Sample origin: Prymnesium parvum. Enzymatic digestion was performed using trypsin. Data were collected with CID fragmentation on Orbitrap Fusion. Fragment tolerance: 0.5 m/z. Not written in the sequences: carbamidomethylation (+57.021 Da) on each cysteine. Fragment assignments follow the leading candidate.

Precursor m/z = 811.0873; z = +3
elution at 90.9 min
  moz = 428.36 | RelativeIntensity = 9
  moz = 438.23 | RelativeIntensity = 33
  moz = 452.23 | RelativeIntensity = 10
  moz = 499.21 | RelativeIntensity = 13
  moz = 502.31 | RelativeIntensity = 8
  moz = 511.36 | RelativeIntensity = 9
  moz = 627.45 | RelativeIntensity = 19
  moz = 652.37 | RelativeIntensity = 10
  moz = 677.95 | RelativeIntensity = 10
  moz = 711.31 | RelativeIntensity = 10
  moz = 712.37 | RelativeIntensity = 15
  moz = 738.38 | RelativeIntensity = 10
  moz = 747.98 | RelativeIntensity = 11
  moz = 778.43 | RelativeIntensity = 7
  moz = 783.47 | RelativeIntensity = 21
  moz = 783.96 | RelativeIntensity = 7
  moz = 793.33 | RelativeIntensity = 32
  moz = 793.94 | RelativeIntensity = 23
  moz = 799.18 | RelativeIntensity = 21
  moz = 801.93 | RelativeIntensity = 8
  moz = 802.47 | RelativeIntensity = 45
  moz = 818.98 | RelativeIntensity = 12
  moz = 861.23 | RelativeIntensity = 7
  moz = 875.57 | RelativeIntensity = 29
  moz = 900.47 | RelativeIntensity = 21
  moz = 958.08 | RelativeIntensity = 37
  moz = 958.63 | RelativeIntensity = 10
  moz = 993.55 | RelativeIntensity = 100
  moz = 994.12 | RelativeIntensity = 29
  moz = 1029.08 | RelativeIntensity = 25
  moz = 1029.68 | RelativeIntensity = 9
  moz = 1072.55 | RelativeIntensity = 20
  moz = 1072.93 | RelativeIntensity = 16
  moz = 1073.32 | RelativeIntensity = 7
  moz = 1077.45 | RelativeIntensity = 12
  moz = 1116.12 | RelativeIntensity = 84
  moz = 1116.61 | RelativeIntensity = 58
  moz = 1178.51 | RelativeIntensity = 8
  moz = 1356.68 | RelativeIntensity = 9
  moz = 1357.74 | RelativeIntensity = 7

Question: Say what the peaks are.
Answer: {"428.36": "b5-H2O+", "438.23": "y9++", "499.21": "b6-H2O+ or y15+++", "502.31": "y10++", "511.36": "y5+", "627.45": "y12++", "712.37": "y14++", "747.98": "y15++", "778.43": "y8+", "783.47": "y16++", "875.57": "y9+", "900.47": "y18++", "958.08": "y19++", "993.55": "y20++", "1029.08": "y21++", "1072.55": "y22++", "1116.12": "y23++", "1178.51": "b13+"}

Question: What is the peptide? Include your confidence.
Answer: SLSSAADYAAAAVSYKPPVAPAAPR (99%)

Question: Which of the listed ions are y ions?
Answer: y5, y8, y9, y10, y12, y14, y15, y16, y18, y19, y20, y21, y22 and y23.